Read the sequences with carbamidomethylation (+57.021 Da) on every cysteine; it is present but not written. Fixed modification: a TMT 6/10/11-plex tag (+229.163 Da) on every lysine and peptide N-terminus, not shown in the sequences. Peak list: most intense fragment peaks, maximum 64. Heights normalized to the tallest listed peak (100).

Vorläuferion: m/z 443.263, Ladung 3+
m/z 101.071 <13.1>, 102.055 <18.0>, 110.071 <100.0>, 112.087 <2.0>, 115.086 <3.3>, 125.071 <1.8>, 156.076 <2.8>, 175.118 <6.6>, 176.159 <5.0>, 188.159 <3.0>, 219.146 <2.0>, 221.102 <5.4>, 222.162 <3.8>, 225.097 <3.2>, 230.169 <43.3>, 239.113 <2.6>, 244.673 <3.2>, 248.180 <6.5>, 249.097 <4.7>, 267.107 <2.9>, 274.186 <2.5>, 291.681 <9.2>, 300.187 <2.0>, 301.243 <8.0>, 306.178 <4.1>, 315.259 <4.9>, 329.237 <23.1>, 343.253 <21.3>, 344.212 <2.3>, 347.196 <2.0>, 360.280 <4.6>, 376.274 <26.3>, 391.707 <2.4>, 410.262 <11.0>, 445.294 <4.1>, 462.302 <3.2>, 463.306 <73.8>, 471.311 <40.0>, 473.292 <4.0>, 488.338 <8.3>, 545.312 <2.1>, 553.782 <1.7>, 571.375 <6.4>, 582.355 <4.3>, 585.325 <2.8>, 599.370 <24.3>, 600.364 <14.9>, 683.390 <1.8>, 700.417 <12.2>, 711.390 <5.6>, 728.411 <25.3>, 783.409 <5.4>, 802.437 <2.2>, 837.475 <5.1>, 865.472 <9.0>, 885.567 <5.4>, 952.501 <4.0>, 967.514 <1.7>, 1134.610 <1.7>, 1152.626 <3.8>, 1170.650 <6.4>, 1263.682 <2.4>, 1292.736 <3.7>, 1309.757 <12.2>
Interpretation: LQQEHSK
Certainty: very strong, 99%
Modifications: only the fixed ones; Elemental formula: C52[13C]8H100N14[15N]2O17; Monoisotopic mass: 1326.7661 Da; Cleavages seen: 6 of 6; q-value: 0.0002; Taxon: Nematostella vectensis; Measured neutral mass: 1326.767 Da; Order not shown by the fragments: none
Explained peaks: {"376.274": "y1", "463.306": "y2", "600.364": "y3", "343.253": "b1", "471.311": "b2", "599.370": "b3", "728.411": "b4", "865.472": "b5", "952.501": "b6", "445.294": "y2-H2O", "582.355": "y3-H2O", "291.681": "y3-H2O++", "967.514": "y6-H2O", "711.390": "b4-NH3", "315.259": "a1", "571.375": "a3", "700.417": "a4", "837.475": "a5", "225.097": "internal HS", "239.113": "internal EH-CO", "249.097": "internal EH-H2O", "267.107": "internal EH", "101.071": "Imm-Q", "102.055": "Imm-E", "110.071": "Imm-H", "230.169": "tag ion"}

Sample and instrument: The origin of the sample is Nematostella vectensis. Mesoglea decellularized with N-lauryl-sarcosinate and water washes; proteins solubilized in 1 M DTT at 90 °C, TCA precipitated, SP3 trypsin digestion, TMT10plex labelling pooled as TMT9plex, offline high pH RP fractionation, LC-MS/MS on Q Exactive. Sample conditions: material: decellularized mesoglea (extracellular matrix). Protease: trypsin. Acquisition was done on Q Exactive.